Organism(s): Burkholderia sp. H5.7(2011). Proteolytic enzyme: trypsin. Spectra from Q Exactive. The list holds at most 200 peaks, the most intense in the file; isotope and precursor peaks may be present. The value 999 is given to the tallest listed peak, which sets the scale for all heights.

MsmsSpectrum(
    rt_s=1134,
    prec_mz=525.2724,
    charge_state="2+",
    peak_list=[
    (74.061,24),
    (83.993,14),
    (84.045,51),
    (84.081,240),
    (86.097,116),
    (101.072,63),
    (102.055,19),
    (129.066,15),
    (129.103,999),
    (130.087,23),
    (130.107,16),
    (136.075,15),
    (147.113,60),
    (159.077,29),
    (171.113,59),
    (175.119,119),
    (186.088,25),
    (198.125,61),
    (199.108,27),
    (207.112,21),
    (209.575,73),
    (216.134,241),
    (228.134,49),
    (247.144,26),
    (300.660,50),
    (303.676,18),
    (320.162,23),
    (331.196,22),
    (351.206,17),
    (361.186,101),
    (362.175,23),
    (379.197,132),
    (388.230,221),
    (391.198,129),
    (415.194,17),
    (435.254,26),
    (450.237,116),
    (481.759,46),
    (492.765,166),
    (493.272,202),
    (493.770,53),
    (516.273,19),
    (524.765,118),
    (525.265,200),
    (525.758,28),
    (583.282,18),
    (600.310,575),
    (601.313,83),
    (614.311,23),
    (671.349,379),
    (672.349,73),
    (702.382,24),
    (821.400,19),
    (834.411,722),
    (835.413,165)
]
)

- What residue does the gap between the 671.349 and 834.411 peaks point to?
  The difference is 163.062, which corresponds to tyrosine (Y), residue mass 163.063.

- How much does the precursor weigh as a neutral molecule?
  Using (m/z − 1.00728) × 2, the mass is 1048.530 Da.

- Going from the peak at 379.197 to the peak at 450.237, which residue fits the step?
  The gap is 71.040, which matches alanine (A), residue mass 71.037.

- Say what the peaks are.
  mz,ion
84.08,immonium K-NH3
136.08,immonium Y
175.12,y1
198.13,b2-H2O
199.11,b2-NH3
216.13,b2
300.66,y6^2
351.21,a3
361.19,b3-H2O
362.18,b3-NH3
379.20,b3
388.23,y4
450.24,b4
481.76,y9^2
516.27,precursor-H2O^2
583.28,y6-NH3
600.31,y6
601.31,y6 isotope
671.35,y7
672.35,y7 isotope
834.41,y8
835.41,y8 isotope

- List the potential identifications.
  SKYAPDAAAR
P(correct): 0.99

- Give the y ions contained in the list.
  y1, y4, y6, y7, y8 and y9.

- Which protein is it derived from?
  Outer membrane protein assembly factor BamD (yfiO, A0AA89CDT0, Burkholderia cepacia), residues 168 to 177 (other genes whose proteins hold it: 3).

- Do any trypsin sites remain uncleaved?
  1 missed: after K2.

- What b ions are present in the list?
  b2, b3 and b4.